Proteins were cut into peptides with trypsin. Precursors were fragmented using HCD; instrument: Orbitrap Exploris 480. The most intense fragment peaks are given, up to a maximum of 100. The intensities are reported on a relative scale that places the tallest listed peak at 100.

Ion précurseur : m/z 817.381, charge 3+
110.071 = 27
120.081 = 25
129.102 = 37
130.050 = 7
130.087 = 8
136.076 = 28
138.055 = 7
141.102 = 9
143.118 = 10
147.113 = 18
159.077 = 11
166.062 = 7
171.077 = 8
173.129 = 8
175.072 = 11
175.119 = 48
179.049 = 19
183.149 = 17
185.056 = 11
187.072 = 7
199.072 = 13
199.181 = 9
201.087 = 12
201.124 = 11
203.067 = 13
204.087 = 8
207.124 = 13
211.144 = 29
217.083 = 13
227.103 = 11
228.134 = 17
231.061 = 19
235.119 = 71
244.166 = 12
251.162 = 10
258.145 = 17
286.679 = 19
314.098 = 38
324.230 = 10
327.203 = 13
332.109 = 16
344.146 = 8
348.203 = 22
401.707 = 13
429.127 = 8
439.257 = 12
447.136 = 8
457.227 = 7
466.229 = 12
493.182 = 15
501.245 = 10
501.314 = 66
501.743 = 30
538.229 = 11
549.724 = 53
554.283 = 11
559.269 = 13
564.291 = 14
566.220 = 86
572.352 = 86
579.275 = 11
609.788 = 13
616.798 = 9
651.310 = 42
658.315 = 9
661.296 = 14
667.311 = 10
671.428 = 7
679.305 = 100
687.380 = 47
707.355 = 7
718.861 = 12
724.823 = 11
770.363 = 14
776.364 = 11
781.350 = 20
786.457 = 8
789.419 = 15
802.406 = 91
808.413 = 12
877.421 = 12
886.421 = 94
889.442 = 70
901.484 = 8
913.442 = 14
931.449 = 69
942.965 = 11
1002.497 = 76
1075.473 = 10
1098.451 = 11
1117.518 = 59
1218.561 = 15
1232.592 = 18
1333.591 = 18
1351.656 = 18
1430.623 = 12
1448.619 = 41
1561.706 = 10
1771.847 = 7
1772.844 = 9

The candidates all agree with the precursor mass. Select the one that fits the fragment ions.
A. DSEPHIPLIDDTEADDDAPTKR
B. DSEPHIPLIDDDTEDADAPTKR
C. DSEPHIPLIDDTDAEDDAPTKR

Selected: C, DSEPHIPLIDDTDAEDDAPTKR.

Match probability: 99%
Identified fragments: 110.071 [immonium H], 159.077 [internal DA-28], 175.072 [a2], 175.119 [y1], 183.149 [internal IP-28], 185.056 [b2-18], 187.072 [internal DA], 199.072 [internal SE-18], 201.087 [internal AE], 203.067 [b2], 207.124 [internal PH-28], 211.144 [internal IP], 217.083 [internal SE], 227.103 [internal EP], 231.061 [internal DD], 235.119 [internal PH], 251.162 [y4(2+)], 286.679 [y5(2+)], 314.098 [b3-18], 324.230 [internal IPL], 327.203 [internal PTK], 332.109 [b3], 344.146 [internal IDD], 348.203 [internal PHI], 401.707 [y7(2+)], 439.257 [internal PLID], 447.136 [internal DDTD], 457.227 [y8-18(2+)], 466.229 [y8(2+)], 501.314 [y4], 501.743 [y9(2+)], 538.229 [a5], 554.283 [internal PLIDD], 566.220 [b5], 572.352 [y5], 609.788 [y11(2+)], 616.798 [b11(2+)], 651.310 [a6], 658.315 [b12-18(2+)], 661.296 [b6-18], 667.311 [b12(2+)], 671.428 [internal PHIPLI], 679.305 [b6], 687.380 [y6], 724.823 [b13(2+)], 776.364 [b7], 781.350 [y14(2+)], 802.406 [y7], 877.421 [y16-18(2+)], 886.421 [y16(2+)], 889.442 [b8], 913.442 [y8-18], 931.449 [y8], 942.965 [y17(2+)], 1002.497 [y9], 1117.518 [y10], 1218.561 [y11], 1232.592 [b11], 1333.591 [y12], 1448.619 [y13], 1561.706 [y14], 1771.847 [y16], 1772.844 [y16 isotope]